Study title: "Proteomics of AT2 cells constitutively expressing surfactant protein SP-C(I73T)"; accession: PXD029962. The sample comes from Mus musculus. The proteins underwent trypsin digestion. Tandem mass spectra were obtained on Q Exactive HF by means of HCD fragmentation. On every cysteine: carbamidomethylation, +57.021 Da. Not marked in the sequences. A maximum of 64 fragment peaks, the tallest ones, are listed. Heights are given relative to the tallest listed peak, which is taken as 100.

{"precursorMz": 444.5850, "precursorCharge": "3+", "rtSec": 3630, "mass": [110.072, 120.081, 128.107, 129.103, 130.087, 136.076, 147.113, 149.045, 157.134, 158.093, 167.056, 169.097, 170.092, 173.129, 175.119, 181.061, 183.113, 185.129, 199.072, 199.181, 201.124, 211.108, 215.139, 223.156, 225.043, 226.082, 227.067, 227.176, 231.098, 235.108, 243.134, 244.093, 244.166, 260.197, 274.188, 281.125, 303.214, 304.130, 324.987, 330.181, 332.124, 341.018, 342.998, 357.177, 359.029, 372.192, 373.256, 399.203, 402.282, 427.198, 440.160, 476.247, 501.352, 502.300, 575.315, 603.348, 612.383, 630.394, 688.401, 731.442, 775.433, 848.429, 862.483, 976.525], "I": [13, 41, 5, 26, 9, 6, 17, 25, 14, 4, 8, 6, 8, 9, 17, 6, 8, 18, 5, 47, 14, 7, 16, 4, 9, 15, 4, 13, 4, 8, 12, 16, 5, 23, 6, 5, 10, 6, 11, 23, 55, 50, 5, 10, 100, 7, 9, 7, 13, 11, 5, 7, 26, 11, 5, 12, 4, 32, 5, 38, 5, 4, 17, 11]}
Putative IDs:
1) LLENMTEVVRK, almost certain
PTMs: none; Elemental formula: C57H102N16O18S; Calculated mass: 1330.7279 Da; Mass error: +4.0 ppm; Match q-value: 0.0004; From protein: Pyridoxal-dependent decarboxylase domain-containing protein 1 (Pdxdc1, Q99K01); Position in protein: 605-615; Taxon: Mus musculus
Peak annotations:
y1-H2O	129.103
y1-NH3	130.087
y1	147.113
a2	199.181
b2	227.176
y2	303.214
int LEN	357.177
y3	402.282
y4	501.352
y5-H2O	612.383
y5	630.394
y6	731.442
y7	862.483
y8	976.525